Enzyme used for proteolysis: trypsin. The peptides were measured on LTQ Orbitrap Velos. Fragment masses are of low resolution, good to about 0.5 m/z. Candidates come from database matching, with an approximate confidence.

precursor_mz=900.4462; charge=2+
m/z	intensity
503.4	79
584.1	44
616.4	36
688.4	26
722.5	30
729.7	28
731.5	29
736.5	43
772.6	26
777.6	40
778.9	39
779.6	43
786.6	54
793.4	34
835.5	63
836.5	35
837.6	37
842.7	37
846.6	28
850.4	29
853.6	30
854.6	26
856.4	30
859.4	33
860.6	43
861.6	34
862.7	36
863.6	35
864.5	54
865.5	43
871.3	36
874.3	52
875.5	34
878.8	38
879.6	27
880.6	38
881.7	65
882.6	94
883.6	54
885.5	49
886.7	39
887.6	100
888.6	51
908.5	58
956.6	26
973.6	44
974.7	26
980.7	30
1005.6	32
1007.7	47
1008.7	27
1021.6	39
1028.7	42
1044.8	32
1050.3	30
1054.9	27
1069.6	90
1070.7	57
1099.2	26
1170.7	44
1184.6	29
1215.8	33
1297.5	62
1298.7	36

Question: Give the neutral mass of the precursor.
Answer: A neutral mass of 1798.878 Da follows from (m/z − 1.00728) × 2.

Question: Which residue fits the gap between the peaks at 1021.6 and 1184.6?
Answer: For a gap of 163.0, the match is tyrosine (Y), with residue mass 163.1.

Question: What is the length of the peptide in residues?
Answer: Its length is 14 residues.

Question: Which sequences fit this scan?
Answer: DILC(cam)QYVEYITNIR [99%]

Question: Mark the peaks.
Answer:
y4 503.4
y5 616.4
y6 779.6
y7 908.5
y8 1007.7
y9 1170.7
y12 2+ 786.6
b6 793.4
b8 1021.6
b9 1184.6
y8 M+1 1008.7

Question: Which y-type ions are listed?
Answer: y4, y5, y6, y7, y8, y9 and y12.

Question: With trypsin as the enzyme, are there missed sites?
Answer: The peptide contains none.

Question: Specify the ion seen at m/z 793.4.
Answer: The ion b6 gives the peak at m/z 793.4; it corresponds to the first 6 residues (DILCQY), charge 1+.